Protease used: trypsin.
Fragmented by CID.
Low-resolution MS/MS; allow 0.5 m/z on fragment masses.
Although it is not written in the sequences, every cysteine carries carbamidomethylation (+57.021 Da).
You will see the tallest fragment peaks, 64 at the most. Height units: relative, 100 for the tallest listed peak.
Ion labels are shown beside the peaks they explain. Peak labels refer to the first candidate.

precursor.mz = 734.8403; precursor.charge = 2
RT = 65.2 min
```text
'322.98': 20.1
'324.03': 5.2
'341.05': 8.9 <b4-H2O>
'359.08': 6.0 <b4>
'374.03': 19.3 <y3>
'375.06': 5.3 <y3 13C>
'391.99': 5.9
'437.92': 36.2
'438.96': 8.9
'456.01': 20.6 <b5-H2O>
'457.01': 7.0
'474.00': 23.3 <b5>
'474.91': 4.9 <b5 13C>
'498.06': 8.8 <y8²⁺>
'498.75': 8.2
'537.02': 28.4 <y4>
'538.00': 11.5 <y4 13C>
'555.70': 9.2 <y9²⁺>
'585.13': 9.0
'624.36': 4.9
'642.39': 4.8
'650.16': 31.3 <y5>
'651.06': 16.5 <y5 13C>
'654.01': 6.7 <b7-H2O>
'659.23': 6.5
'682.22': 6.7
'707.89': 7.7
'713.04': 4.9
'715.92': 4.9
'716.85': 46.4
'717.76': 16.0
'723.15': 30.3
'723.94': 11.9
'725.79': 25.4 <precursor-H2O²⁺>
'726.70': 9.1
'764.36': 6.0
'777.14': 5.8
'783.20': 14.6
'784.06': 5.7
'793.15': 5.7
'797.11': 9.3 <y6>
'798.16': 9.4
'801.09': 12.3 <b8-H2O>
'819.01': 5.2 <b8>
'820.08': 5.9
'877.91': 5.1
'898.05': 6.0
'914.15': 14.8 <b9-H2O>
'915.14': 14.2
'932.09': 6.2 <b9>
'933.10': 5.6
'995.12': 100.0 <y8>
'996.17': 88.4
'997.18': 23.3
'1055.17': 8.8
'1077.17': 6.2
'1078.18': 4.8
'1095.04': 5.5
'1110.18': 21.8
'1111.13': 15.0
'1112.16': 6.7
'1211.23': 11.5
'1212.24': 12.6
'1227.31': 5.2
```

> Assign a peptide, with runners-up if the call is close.
EGATDPTFLYFAH 0.99

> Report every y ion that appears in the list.
y3, y4, y5, y6, y8 and y9.

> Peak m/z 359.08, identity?
m/z 359.08 is labelled b4, which refers to the first 4 residues (EGAT), charge 1+.